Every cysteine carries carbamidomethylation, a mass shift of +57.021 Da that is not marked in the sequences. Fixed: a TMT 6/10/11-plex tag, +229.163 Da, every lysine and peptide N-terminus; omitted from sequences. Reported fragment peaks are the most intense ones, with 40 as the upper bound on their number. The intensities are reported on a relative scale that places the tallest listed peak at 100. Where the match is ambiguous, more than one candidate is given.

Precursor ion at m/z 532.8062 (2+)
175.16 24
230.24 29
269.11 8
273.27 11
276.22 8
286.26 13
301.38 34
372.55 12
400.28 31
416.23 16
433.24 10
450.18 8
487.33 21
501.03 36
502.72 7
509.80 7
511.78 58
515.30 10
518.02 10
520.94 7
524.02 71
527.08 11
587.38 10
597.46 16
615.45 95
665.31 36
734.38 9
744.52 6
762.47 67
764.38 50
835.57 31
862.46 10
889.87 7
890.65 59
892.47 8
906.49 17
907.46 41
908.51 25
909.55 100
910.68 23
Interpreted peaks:
m/z 175.16: y1
m/z 273.27: a1
m/z 286.26: y2-NH3
m/z 301.38: b1
m/z 400.28: b2
m/z 433.24: y3-NH3
m/z 450.18: y3
m/z 487.33: b3
m/z 524.02: p-H2O 2+
m/z 587.38: a4
m/z 597.46: b4-H2O
m/z 615.45: b4
m/z 665.31: y5
m/z 744.52: b5-H2O
m/z 762.47: b5
m/z 764.38: y6
m/z 890.65: b6
Hits: {"AVSQFQR": "99%"}
Theoretical neutral mass: 1063.5977 Da; Mass error: +0.1 ppm; Bonds covered: 6 of 6; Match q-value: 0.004; Taxon: Paratrimastix pyriformis

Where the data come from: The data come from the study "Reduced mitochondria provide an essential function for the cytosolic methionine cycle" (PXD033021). organism=Paratrimastix pyriformis. Conditions of this sample: material: cells; tmt channels: differential centrifugation subcellular fractions (LOPIT). Protease for the digest: trypsin. Mass spectrometer Orbitrap Fusion, fragmentation CID. Fragment tolerance: 0.5 m/z.